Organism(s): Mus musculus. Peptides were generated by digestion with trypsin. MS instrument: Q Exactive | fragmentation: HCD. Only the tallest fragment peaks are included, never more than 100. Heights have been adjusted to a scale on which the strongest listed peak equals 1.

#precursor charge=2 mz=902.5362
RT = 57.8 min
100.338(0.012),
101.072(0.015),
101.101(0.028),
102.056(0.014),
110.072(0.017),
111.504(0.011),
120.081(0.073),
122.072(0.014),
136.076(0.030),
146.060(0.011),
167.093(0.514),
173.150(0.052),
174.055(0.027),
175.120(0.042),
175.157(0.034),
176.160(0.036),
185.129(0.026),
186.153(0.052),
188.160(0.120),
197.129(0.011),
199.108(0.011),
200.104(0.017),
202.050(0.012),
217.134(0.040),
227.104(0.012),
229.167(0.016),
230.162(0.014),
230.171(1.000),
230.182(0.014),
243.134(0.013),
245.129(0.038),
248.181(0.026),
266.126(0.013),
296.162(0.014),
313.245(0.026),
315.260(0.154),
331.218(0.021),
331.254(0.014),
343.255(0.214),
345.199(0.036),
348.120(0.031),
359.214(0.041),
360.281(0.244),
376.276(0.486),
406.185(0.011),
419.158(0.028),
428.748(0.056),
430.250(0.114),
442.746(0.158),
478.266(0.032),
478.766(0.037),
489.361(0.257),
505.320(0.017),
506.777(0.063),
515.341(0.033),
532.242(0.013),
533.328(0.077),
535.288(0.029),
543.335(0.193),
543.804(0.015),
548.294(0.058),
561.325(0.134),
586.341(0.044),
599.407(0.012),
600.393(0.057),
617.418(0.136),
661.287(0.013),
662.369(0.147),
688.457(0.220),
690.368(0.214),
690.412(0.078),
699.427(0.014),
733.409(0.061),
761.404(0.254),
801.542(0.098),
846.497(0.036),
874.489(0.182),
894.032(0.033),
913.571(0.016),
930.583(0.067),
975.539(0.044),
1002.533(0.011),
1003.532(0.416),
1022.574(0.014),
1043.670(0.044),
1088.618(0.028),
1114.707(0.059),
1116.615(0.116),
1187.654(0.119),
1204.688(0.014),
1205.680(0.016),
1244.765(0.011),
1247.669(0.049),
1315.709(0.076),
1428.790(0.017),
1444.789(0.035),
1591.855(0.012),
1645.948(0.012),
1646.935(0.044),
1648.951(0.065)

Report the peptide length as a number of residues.
Residue count: 11.

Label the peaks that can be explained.
mz,ion
376.276,y1 +K(+229.16)
489.361,y2 +L
617.418,y3 +Q
688.457,y4 +A
801.542,y5 +I
930.583,y6 +E
1043.670,y7 +L
1114.707,y8 +A
343.255,b1 +(+229.16)-L
561.325,b2 +W(+31.99)
690.368,b3 +E
761.404,b4 +A
874.489,b5 +L
1003.532,b6 +E
1116.615,b7 +I
1187.654,b8 +A
1315.709,b9 +Q
1428.790,b10 +L
599.407,y3-H2O
600.393,y3-NH3
1444.789,y10-NH3
315.260,a1
533.328,a2
662.369,a3
733.409,a4
846.497,a5
975.539,a6
1088.618,a7
185.129,int(AL)
200.104,int(AQ)
243.134,int(LE)
348.120,int(W(+31.99)E)
419.158,int(W(+31.99)EA)
532.242,int(W(+31.99)EAL)
101.072,immonium Q
102.056,immonium E
230.171,cleaved tag

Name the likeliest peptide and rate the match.
(+229.16)-LW(+31.99)EALEIAQLK(+229.16)
Posterior probability: 90%
Close rivals: none found

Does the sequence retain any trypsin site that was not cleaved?
None present.

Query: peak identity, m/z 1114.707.
m/z: 1114.707 | Ion: y8 | Description: the last 8 residues (ALEIAQLK), charge 1+

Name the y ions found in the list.
y1, y2, y3, y4, y5, y6, y7 and y8.